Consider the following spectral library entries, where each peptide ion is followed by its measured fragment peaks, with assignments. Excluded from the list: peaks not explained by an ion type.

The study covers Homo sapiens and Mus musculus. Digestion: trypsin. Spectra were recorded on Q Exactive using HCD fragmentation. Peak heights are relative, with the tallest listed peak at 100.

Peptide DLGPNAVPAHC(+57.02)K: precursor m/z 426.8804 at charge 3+
110.072	27	Imm-H
129.102	36	y1-H2O
130.086	9	y1-NH3
147.113	10	y1
201.123	100	a2
229.119	14	b2
269.124	2	internal-GPN
283.140	5	internal-PNA
306.156	4	internal-PAH
306.650	5	y5^2
307.146	5	y2
340.160	7	internal-GPNA
444.204	5	y3
568.272	4	b6
612.293	32	y5
711.356	4	y6
Posterior probability: 0.99

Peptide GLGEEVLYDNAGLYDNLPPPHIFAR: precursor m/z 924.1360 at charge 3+
211.144	3	internal-LP
228.135	8	b3
300.154	3	internal-LGE
316.114	10	internal-GEE
339.166	2	b4-H2O
357.176	5	b4
393.139	3	internal-YDN
393.222	3	y3
415.183	3	internal-GEEV
419.239	6	y7^2
467.767	22	y8^2
468.208	2	b5-H2O
486.221	2	b5
557.292	2	a6
567.277	3	b6-H2O
585.289	8	b6
698.369	3	b7
740.420	15	y6
837.478	19	y7
861.426	6	b8
917.481	3	y8-NH3
934.527	100	y8
1037.018	3	y18^2
1093.548	6	y19^2
1276.666	8	y11
1298.661	10	b24^2
1300.657	11	y23^2
1314.635	3	b13-NH3
1439.736	9	y12
1609.835	5	y14
Posterior probability: 0.99